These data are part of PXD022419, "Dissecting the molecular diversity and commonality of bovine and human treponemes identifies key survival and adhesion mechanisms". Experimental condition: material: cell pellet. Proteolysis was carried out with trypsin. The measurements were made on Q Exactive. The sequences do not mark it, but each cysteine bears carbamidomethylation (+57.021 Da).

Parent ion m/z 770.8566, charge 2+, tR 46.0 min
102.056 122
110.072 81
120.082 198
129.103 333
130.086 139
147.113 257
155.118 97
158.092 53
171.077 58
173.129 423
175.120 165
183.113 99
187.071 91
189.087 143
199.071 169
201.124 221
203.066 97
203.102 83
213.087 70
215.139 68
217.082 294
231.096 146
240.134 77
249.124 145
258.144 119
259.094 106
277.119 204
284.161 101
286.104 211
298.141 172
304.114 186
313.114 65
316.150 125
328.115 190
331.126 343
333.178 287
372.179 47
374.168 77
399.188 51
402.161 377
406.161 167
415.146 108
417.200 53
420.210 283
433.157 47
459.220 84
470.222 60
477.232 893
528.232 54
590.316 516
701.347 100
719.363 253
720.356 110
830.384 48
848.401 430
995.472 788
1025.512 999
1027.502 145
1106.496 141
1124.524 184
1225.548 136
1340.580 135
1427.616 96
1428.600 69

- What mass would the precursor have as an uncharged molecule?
  Subtract 1.00728 from the m/z and multiply the result by 2: 1539.699 Da.

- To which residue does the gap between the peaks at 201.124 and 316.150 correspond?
  They sit 115.026 apart, and that matches aspartate (D) (residue mass 115.027).

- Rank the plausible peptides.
  1. LSDTEFEEIGSGEK (firm, 99%)

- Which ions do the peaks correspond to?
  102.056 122 immonium E
110.072 81 unassigned
120.082 198 immonium F
129.103 333 y1-H2O+
130.086 139 y1-NH3+
147.113 257 y1+
155.118 97 unassigned
158.092 53 unassigned
171.077 58 unassigned
173.129 423 a2+
175.120 165 unassigned
183.113 99 b2-H2O+
187.071 91 internal-GE
189.087 143 internal-DT-CO
199.071 169 internal-DT-H2O
201.124 221 b2+
203.066 97 internal-SD
203.102 83 internal-TE-CO
213.087 70 internal-TE-H2O
215.139 68 unassigned
217.082 294 internal-DT
231.096 146 internal-TE
240.134 77 unassigned
249.124 145 internal-EF-CO
258.144 119 y2-H2O+
259.094 106 internal-EE
277.119 204 internal-EF
284.161 101 unassigned
286.104 211 internal-SDT-H2O
298.141 172 b3-H2O+
304.114 186 internal-SDT
313.114 65 unassigned
316.150 125 b3+
328.115 190 unassigned
331.126 343 internal-GSGE
333.178 287 y3+
372.179 47 internal-EEI
374.168 77 unassigned
399.188 51 b4-H2O+
402.161 377 unassigned
406.161 167 internal-EFE
415.146 108 unassigned
417.200 53 b4+
420.210 283 y4+
433.157 47 internal-SDTE
459.220 84 y5-H2O+
470.222 60 unassigned
477.232 893 y5+
528.232 54 b5-H2O+
590.316 516 y6+
701.347 100 y7-H2O+
719.363 253 y7+
720.356 110 unassigned
830.384 48 y8-H2O+
848.401 430 y8+
995.472 788 y9+
1025.512 999 unassigned
1027.502 145 unassigned
1106.496 141 y10-H2O+
1124.524 184 y10+
1225.548 136 unassigned
1340.580 135 y12+
1427.616 96 y13+
1428.600 69 unassigned

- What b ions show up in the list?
  b2, b3 and b4.

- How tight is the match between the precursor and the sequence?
  Theory gives m/z 770.8543; the error is then +3.0 ppm.